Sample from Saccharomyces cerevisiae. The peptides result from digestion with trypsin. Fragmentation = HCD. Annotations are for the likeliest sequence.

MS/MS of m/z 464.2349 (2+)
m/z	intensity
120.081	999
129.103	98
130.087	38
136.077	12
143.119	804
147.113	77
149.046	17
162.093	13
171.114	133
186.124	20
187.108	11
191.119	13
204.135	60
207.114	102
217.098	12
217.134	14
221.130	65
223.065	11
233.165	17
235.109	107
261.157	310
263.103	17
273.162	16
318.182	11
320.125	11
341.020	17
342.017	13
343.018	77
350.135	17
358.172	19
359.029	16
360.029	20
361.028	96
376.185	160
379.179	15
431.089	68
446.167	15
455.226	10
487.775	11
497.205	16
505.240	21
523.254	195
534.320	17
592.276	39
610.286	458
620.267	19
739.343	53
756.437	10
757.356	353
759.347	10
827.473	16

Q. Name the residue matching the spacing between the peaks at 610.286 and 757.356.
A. Spacing 147.070 -> phenylalanine (F), residue mass 147.068.

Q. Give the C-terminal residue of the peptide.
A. It is lysine (K).

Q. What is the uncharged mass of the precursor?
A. Neutral mass: 926.455 Da; formula: (m/z − 1.00728) × 2.

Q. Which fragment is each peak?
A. 147.113 -> y1+ +K, 204.135 -> y2+ +G, 261.157 -> y3+ +G, 376.185 -> y4+ +D, 523.254 -> y5+ +F, 610.286 -> y6+ +S, 757.356 -> y7+ +F, 379.179 -> y7++, 171.114 -> b2+ +GL, 318.182 -> b3+ +F, 129.103 -> y1-H2O+, 130.087 -> y1-NH3+, 186.124 -> y2-H2O+, 187.108 -> y2-NH3+, 358.172 -> y4-H2O+, 505.240 -> y5-H2O+, 592.276 -> y6-H2O+, 739.343 -> y7-H2O+, 143.119 -> a2+, 455.226 -> prec-H2O++, 207.114 -> int FS-CO, 217.098 -> int FS-H2O, 235.109 -> int FS, 263.103 -> int FD, 320.125 -> int FDG, 350.135 -> int SFD, 497.205 -> int FSFD, 120.081 -> imm. F

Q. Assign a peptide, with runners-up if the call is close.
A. GLFSFDGGK (almost certain)

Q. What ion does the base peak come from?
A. The peak at m/z 120.081 comes from imm. F, that is, the immonium ion of phenylalanine.

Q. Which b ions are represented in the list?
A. b2 and b3.